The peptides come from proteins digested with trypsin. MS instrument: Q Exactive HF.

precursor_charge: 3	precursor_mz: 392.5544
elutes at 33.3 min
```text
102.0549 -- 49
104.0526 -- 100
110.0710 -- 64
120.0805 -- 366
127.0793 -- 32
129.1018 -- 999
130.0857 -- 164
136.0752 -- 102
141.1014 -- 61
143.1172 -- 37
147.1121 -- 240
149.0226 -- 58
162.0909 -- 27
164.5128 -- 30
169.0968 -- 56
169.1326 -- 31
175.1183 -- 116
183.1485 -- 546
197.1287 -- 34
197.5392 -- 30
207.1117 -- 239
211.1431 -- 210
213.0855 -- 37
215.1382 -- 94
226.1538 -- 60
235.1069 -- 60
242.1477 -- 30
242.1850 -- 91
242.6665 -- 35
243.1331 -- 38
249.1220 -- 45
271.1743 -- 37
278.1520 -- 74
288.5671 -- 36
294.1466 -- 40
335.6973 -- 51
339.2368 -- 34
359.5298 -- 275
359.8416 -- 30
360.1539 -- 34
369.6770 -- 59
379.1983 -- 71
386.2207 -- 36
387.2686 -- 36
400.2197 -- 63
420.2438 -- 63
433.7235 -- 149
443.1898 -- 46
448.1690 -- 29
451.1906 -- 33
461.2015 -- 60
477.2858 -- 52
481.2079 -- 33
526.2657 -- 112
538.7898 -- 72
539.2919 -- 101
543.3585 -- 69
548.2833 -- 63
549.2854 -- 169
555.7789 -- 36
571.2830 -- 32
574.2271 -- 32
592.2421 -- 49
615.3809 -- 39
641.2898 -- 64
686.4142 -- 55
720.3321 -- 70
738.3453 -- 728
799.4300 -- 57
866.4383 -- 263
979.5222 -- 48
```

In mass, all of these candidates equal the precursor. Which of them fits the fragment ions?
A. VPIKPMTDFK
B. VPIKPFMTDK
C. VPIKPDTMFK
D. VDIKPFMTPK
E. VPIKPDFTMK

VPIKPDFTMK, candidate E. Match counts for b and y ions: 9 for A, 9 for B, 10 for C, 2 for D and 12 for E.

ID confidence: 0.99
Marked peaks: imm M 104.05, imm F 120.08, y1-H2O 129.10, y1-NH3 130.09, y1 147.11, a2 169.13, b2 197.13, b4-NH3^2 211.14, y2 278.15, int. PIK 339.24, y9^3 359.53, int. PDF 360.15, y6^2 369.68, y3 379.20, y7^2 433.72, int. PDFT 461.20, y4 526.27, y9^2 538.79, int. PDFTM 592.24, y5 641.29, y6-H2O 720.33, y6 738.35, y7 866.44, y8 979.52